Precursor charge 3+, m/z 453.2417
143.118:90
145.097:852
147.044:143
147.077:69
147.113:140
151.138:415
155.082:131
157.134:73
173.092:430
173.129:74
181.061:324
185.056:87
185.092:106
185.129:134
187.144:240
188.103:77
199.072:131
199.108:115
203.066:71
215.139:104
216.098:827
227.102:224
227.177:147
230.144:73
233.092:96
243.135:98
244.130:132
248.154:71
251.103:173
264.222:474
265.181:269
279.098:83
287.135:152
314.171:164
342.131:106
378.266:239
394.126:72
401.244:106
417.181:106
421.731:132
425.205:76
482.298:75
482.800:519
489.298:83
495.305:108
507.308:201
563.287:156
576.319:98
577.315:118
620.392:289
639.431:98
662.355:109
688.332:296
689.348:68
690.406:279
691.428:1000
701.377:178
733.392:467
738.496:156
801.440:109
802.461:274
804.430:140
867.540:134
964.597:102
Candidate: YDDPEVQK[Label:2H(4)]DIK[Label:2H(4)] (medium); YDDPEVK[Label:2H(4)]QDIK[Label:2H(4)] (very low)
Annotation, assuming the first:
143.118:90 unassigned
145.097:852 unassigned
147.044:143 unassigned
147.077:69 unassigned
147.113:140 unassigned
151.138:415 y1
155.082:131 unassigned
157.134:73 unassigned
173.092:430 unassigned
173.129:74 unassigned
181.061:324 unassigned
185.056:87 unassigned
185.092:106 unassigned
185.129:134 unassigned
187.144:240 unassigned
188.103:77 unassigned
199.072:131 unassigned
199.108:115 unassigned
203.066:71 unassigned
215.139:104 unassigned
216.098:827 unassigned
227.102:224 unassigned
227.177:147 unassigned
230.144:73 unassigned
233.092:96 unassigned
243.135:98 unassigned
244.130:132 unassigned
248.154:71 unassigned
251.103:173 a2
264.222:474 y2
265.181:269 unassigned
279.098:83 b2
287.135:152 unassigned
314.171:164 unassigned
342.131:106 unassigned
378.266:239 unassigned
394.126:72 b3
401.244:106 unassigned
417.181:106 unassigned
421.731:132 unassigned
425.205:76 unassigned
482.298:75 unassigned
482.800:519 y8(2+)
489.298:83 unassigned
495.305:108 unassigned
507.308:201 unassigned
563.287:156 unassigned
576.319:98 unassigned
577.315:118 unassigned
620.392:289 unassigned
639.431:98 y5
662.355:109 unassigned
688.332:296 unassigned
689.348:68 unassigned
690.406:279 unassigned
691.428:1000 unassigned
701.377:178 unassigned
733.392:467 unassigned
738.496:156 y6
801.440:109 unassigned
802.461:274 unassigned
804.430:140 unassigned
867.540:134 y7
964.597:102 y8

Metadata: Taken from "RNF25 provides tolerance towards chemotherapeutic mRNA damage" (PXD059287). This sample is of Homo sapiens origin. Sample details: strain: HAP1; material: cells; dose: 5 µM; time: 4 hours; extract: diGly (ubiquitin remnant) peptide enrichment. Digestion protease: trypsin. Fragmentation was carried out by HCD, with Q Exactive Plus as the instrument.